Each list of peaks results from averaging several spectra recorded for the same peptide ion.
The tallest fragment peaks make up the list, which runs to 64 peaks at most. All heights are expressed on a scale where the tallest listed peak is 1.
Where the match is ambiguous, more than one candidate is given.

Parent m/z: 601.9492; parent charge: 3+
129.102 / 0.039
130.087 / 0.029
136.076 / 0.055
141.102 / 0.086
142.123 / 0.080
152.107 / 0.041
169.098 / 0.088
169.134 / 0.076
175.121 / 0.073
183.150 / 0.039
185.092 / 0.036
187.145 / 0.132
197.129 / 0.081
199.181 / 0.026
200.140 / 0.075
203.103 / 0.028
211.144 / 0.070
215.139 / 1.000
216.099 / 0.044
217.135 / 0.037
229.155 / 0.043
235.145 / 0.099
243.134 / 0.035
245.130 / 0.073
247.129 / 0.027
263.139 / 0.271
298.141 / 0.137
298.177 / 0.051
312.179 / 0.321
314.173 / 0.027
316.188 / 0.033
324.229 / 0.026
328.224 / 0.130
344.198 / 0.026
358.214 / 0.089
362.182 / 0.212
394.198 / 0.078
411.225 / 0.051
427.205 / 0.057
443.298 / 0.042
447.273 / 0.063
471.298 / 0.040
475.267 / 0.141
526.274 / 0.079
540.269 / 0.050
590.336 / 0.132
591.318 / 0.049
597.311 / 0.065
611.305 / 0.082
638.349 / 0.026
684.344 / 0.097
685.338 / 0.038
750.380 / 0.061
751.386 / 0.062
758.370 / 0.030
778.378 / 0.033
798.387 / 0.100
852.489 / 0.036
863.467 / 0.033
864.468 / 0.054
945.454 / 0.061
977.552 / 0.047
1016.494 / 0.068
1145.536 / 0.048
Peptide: LTPAEM(+15.99)EAFNSAVDHR, probability 98%
Share of listed intensity explained: 43%
Peak identities:
175.121 → y(1)
312.179 → y(2)
427.205 → y(3)
526.274 → y(4)
597.311 → y(5)
684.344 → y(6)
798.387 → y(7)
945.454 → y(8)
1016.494 → y(9)
1145.536 → y(10)
215.139 → b(2)
197.129 → b(2)-H2O
187.145 → a(2)
298.141 → internal-PAE
685.338 → y(6) M+1

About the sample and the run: The analysed material came from Escherichia coli. Fragmentation: HCD.